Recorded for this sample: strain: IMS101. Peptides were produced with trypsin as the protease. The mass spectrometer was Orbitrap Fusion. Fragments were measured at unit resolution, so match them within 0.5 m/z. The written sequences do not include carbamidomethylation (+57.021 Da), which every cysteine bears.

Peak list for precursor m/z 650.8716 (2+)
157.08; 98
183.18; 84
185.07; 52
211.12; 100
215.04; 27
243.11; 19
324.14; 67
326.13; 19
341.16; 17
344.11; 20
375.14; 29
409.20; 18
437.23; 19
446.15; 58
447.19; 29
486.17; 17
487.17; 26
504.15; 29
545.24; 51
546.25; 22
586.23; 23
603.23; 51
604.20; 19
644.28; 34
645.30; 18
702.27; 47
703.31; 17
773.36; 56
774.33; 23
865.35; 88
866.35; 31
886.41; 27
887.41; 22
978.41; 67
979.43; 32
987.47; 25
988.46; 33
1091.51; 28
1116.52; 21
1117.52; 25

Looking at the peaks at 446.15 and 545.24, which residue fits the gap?
Gap of 99.09 observed, consistent with residue mass 99.07 for valine (V).

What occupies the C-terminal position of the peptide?
The residue is lysine (K).

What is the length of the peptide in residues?
Residue count: 12.

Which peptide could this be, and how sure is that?
ALETLEVVGLEK (confidence 0.99)

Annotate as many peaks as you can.
446.15 [y4]; 545.24 [y5 +V]; 644.28 [y6 +V]; 773.36 [y7 +E]; 886.41 [y8 +L]; 987.47 [y9 +T]; 1116.52 [y10 +E]; 185.07 [b2 +AL]; 157.08 [a2]; 546.25 [y5 M+1]; 645.30 [y6 M+1]; 774.33 [y7 M+1]

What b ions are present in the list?
b2.

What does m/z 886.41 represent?
At m/z 886.41: y8, corresponding to the last 8 residues (LEVVGLEK), charge 1+.

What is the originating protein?
Glycine betaine/L-proline ABC transporter, ATPase subunit (Tery_4109, Q10XA7), residues 155 to 166.

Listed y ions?
y4, y5, y6, y7, y8, y9 and y10.